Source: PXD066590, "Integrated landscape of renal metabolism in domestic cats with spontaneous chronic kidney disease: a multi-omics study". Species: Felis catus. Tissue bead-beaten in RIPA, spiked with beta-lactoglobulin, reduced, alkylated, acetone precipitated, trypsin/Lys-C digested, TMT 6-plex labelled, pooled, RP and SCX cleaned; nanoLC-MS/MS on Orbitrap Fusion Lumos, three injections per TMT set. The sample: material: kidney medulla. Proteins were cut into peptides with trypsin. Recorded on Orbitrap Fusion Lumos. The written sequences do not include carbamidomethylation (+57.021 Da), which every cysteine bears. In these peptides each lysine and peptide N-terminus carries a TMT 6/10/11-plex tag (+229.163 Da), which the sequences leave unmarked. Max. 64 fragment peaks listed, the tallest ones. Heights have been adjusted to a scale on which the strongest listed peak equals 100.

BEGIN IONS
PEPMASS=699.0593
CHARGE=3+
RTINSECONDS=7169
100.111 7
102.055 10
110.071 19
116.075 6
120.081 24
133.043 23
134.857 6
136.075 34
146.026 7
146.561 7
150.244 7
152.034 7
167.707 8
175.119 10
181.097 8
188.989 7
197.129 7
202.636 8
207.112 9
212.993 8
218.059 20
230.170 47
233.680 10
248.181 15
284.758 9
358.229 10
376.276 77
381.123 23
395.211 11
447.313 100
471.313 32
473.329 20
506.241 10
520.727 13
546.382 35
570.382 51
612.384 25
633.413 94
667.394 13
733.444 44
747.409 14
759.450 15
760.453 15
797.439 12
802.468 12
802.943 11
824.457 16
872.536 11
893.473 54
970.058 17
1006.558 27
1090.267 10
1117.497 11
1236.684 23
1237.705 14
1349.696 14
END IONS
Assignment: QIVYCIGGDNLSVAK - 99%
PTMs: only the fixed ones
Monoisotopic mass: 2094.1549 Da
Error: +0.6 ppm
Intensity explained: 54%
Protein match: 26S proteasome non-ATPase regulatory subunit 5 (PSMD5, A0ABI7X074)
Location: 129-143
Species: Felis catus
Precursor neutral mass: 2094.156 Da
Order not fixed by the main ion series: G7-L11
Fragment assignments:
133.043,imm(C(cam))
136.075,imm(Y)
230.170,intact tag
358.229,b1
376.276,y1
447.313,y2
471.313,b2
546.382,y3
570.382,b3
633.413,y4
733.444,b4
893.473,b5
1006.558,b6